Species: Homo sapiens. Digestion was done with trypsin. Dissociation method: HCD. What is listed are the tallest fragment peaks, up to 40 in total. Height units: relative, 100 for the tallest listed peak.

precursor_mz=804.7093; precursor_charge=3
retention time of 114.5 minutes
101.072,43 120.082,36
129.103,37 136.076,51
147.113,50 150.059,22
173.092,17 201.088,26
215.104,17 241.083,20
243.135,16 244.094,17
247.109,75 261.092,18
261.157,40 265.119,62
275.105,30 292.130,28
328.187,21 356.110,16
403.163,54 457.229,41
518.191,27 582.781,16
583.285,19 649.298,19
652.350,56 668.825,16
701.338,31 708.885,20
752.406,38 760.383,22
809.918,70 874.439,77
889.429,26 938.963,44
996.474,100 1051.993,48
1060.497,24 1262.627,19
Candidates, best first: {"EYQN[Deamidated]EEDSLGGSRVVVC[Carbamidomethyl]DINK": "very strong"}
Modified residues: deamidation on N4 and carbamidomethylation on C17 | Monoisotopic mass: 2411.0911 Da | Mass error: +6.2 ppm | Explained intensity: 66% | Bond coverage: 11 of 20 | From protein: 2-methoxy-6-polyprenyl-1,4-benzoquinol methylase, mitochondrial (COQ5, Q5HYK3) | Organism: Homo sapiens | Neutral mass: 2411.106 Da
Assigned peaks: 101.072 is Q immonium | 129.103 is y1-H2O | 136.076 is Y immonium | 147.113 is y1 | 244.094 is internal QN[Deamidated] | 261.157 is y2 | 265.119 is a2 | 275.105 is b2-H2O | 292.130 is internal YQ | 403.163 is b3-H2O | 518.191 is b4-H2O | 649.298 is y5 | 652.350 is y12++ | 708.885 is y13++ | 752.406 is y14++ | 809.918 is y15++ | 874.439 is y16++ | 938.963 is y17++ | 996.474 is y18++ | 1051.993 is y19-NH3++ | 1060.497 is y19++